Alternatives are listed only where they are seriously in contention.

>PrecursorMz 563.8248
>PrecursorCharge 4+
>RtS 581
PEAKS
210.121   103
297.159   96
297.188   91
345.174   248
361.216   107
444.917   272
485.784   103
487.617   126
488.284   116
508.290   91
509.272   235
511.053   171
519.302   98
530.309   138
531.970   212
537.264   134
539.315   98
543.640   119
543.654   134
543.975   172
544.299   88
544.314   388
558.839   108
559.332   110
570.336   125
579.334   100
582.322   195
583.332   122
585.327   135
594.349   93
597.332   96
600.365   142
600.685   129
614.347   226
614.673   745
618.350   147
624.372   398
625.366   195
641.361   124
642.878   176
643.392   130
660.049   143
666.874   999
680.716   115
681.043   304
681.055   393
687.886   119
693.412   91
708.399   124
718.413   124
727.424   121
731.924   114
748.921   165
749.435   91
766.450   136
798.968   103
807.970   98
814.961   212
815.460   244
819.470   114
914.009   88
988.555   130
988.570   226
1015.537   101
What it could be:
1. VLAKPDPAKPAQARPAPAKPASA	99%
Theoretical neutral mass: 2251.2801 Da
Mass error: -4.4 ppm
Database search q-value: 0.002
Protein match: Collagen alpha-3(VI) chain (Col6a3, E9PWQ3)
Taxon: Mus musculus
Stretches of unproven order: A3-K4, P5-D6, A11-A16, A18-K19, P20-A23
Peak assignments:
345.17  y4
361.22  b7^2
444.92  y14^3
487.62  y15^3
509.27  int. PDPAK
543.64  y17^3
543.98  y17^3 13C
544.31  y6
559.33  precursor-18^4
570.34  b17^3
614.35  y19^3
618.35  y13^2
624.37  b6
641.36  y7
666.87  y14^2
680.72  y21^3
718.41  y22^3
766.45  y16^2
814.96  y17^2
815.46  y17^2 13C

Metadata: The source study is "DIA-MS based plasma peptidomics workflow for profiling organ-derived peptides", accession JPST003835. The analysed material came from Mus musculus. Sample conditions: material: plasma; extract: endogenous peptide extract. The peptides were measured without protease digestion. Recorded on timsTOF HT.